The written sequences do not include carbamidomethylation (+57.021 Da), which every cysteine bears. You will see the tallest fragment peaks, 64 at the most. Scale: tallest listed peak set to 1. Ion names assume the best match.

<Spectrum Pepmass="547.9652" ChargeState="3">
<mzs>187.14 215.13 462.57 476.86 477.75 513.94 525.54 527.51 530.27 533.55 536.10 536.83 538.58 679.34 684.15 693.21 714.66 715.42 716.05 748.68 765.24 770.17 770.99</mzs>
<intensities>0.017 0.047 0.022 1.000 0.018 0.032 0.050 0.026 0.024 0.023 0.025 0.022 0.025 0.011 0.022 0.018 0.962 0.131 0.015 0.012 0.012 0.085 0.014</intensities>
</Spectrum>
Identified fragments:
536.83 y8 2+
714.66 y11 2+
476.86 y11 3+
215.13 b2
Match: LTPEEEEILNKK[Carbamyl]R (0.20); or LTPEEEEILNK[Carbamyl]KR (0.20)
These differ only in where the modification sits.

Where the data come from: The study covers Homo sapiens and Mus musculus. Conditions of this sample: method: CID, ion trap MS/MS peak list (MaxQuant). The protease here was trypsin. The fragment scans are low resolution (about ±0.5 m/z).